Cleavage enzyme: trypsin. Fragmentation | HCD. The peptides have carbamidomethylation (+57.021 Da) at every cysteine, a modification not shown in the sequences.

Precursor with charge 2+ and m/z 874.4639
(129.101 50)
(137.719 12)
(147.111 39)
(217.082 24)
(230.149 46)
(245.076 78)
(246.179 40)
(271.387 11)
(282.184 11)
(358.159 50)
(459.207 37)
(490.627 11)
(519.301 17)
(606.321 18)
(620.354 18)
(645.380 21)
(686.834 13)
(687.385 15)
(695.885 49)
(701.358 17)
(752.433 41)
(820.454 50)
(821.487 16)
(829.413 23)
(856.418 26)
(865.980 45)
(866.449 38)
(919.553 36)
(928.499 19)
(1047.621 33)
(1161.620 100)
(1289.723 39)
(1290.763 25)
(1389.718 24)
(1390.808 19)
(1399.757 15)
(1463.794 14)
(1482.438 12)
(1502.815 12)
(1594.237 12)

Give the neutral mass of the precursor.
Take the m/z, subtract 1.00728, multiply what remains by 2, and you get 1746.913 Da.

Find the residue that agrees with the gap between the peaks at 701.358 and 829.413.
The gap is 128.055, which matches glutamine (Q), residue mass 128.059.

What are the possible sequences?
1. DELTKNQVSLTCLVK: almost certain, 99%

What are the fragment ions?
{"147.111": "y1", "246.179": "y2", "519.301": "y4", "620.354": "y5", "820.454": "y7", "1161.620": "y10", "1289.723": "y11", "695.885": "y12^2+", "752.433": "y13^2+", "245.076": "b2", "358.159": "b3", "459.207": "b4", "701.358": "b6", "829.413": "b7", "129.101": "y1-H2O", "687.385": "y12-NH3^2+", "606.321": "b11-H2O^2+", "686.834": "b12-NH3^2+", "217.082": "a2", "230.149": "internal TK"}

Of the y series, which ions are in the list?
y1, y2, y4, y5, y7, y10, y11, y12 and y13.

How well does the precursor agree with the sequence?
Calc. m/z 874.4666, error -3.1 ppm.

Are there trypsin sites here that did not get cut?
The peptide has 1, after K5.

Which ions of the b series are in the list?
b2, b3, b4, b6 and b7.